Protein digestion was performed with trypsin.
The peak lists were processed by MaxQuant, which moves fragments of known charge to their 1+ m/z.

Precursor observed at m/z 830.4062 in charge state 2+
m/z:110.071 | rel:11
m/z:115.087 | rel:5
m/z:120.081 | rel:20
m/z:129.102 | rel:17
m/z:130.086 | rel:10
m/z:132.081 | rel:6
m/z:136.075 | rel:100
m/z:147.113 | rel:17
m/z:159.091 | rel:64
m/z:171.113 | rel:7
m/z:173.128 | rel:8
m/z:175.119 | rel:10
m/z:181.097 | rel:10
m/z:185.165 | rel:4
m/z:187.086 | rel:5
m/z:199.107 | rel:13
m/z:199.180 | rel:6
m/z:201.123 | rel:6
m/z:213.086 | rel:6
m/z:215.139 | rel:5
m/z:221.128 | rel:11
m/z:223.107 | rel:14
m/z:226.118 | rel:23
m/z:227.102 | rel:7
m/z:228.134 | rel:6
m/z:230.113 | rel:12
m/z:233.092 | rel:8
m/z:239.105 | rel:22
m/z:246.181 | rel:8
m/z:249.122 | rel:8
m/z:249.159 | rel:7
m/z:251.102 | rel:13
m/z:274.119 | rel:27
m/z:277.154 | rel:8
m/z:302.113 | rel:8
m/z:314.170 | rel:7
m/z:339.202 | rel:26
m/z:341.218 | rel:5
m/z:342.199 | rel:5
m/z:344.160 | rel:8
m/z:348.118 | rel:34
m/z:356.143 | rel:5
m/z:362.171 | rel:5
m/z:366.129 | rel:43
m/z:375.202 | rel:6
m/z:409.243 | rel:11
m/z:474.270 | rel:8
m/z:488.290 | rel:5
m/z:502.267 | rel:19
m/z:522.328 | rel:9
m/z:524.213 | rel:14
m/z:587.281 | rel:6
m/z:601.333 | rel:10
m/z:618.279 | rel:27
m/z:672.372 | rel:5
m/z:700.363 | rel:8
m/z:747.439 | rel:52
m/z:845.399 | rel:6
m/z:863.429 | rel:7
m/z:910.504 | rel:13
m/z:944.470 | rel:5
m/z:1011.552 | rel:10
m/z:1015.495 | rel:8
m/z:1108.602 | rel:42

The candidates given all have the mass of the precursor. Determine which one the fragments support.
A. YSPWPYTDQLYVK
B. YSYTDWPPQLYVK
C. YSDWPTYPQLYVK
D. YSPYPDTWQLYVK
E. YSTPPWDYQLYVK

C, namely YSDWPTYPQLYVK. b and y ions matched to peaks: 5 for A, 6 for B, 10 for C, 5 for D and 5 for E.

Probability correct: 0.99
Ions assigned: 129.102 [y1-H2O]; 130.086 [y1-NH3]; 136.075 [immonium Y]; 147.113 [y1]; 159.091 [immonium W]; 171.113 [internal PT-CO]; 181.097 [internal PT-H2O]; 199.107 [internal PT]; 223.107 [a2]; 226.118 [internal PQ]; 233.092 [b2-H2O]; 246.181 [y2]; 249.159 [internal LY-CO]; 251.102 [b2]; 274.119 [internal DW-CO]; 277.154 [internal LY]; 302.113 [internal DW]; 339.202 [internal PQL]; 344.160 [internal PTY-H2O]; 348.118 [b3-H2O]; 362.171 [internal PTY]; 366.129 [b3]; 409.243 [y3]; 502.267 [internal YPQL]; 522.328 [y4]; 587.281 [internal PTYPQ]; 601.333 [internal PQLYV]; 700.363 [internal PTYPQL]; 747.439 [y6]; 910.504 [y7]; 1011.552 [y8]; 1108.602 [y9]